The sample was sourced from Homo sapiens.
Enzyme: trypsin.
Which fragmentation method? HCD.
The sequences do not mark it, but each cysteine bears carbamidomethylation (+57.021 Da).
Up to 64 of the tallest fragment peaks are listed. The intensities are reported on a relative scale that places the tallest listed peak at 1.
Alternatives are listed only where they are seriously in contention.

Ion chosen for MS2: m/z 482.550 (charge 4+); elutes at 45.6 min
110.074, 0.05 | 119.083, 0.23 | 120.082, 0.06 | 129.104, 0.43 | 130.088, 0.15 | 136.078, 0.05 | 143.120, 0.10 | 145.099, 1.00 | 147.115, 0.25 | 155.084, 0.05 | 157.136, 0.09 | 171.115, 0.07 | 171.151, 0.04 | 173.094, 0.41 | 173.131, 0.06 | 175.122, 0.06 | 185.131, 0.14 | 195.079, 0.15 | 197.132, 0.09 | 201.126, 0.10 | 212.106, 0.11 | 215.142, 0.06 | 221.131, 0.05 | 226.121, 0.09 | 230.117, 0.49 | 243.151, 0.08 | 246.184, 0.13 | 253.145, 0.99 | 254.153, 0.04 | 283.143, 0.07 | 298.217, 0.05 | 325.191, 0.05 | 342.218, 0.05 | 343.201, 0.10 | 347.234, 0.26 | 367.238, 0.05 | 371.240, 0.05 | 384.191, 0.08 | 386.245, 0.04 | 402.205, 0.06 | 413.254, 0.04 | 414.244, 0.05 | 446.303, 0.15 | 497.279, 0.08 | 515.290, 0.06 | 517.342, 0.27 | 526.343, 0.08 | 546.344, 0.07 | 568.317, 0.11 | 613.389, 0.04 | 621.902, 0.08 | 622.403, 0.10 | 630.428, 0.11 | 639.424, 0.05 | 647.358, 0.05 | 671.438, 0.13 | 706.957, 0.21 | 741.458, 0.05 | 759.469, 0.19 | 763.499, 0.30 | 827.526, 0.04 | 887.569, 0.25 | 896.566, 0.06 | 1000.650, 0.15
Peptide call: TATQLAVNKIKEIAVTVK
Conf.: 0.99
Monoisotopic mass: 1926.1514 Da
Matched intensity: 72%
Organism: Homo sapiens
Precursor neutral mass: 1926.171 Da
Peak identities:
110.074, 0.05 "unassigned" | 119.083, 0.23 "unassigned" | 120.082, 0.06 "unassigned" | 129.104, 0.43 "y1-H2O" | 130.088, 0.15 "y1-NH3" | 136.078, 0.05 "unassigned" | 143.120, 0.10 "internal AV-CO" | 145.099, 1.00 "a2" | 147.115, 0.25 "y1" | 155.084, 0.05 "b2-H2O" | 157.136, 0.09 "internal LA-CO" | 171.115, 0.07 "internal AV" | 171.151, 0.04 "unassigned" | 173.094, 0.41 "b2" | 173.131, 0.06 "internal VT-CO" | 175.122, 0.06 "unassigned" | 185.131, 0.14 "internal LA" | 195.079, 0.15 "unassigned" | 197.132, 0.09 "unassigned" | 201.126, 0.10 "internal VT" | 212.106, 0.11 "internal TQ-H2O" | 215.142, 0.06 "y4-NH3 2+" | 221.131, 0.05 "unassigned" | 226.121, 0.09 "unassigned" | 230.117, 0.49 "internal TQ" | 243.151, 0.08 "internal NK" | 246.184, 0.13 "y2" | 253.145, 0.99 "unassigned" | 254.153, 0.04 "unassigned" | 283.143, 0.07 "unassigned" | 298.217, 0.05 "unassigned" | 325.191, 0.05 "internal TQL-H2O" | 342.218, 0.05 "internal VNK" | 343.201, 0.10 "internal TQL" | 347.234, 0.26 "y3" | 367.238, 0.05 "unassigned" | 371.240, 0.05 "unassigned" | 384.191, 0.08 "b4-H2O" | 386.245, 0.04 "unassigned" | 402.205, 0.06 "b4" | 413.254, 0.04 "internal AVNK" | 414.244, 0.05 "unassigned" | 446.303, 0.15 "y4" | 497.279, 0.08 "b5-H2O" | 515.290, 0.06 "b5" | 517.342, 0.27 "y5" | 526.343, 0.08 "unassigned" | 546.344, 0.07 "unassigned" | 568.317, 0.11 "b6-H2O" | 613.389, 0.04 "unassigned" | 621.902, 0.08 "y11 2+" | 622.403, 0.10 "y11 2+ isotope" | 630.428, 0.11 "y6" | 639.424, 0.05 "unassigned" | 647.358, 0.05 "unassigned" | 671.438, 0.13 "y12 2+" | 706.957, 0.21 "y13 2+" | 741.458, 0.05 "y7-H2O" | 759.469, 0.19 "y7" | 763.499, 0.30 "y14 2+" | 827.526, 0.04 "y15 2+" | 887.569, 0.25 "y8" | 896.566, 0.06 "unassigned" | 1000.650, 0.15 "y9"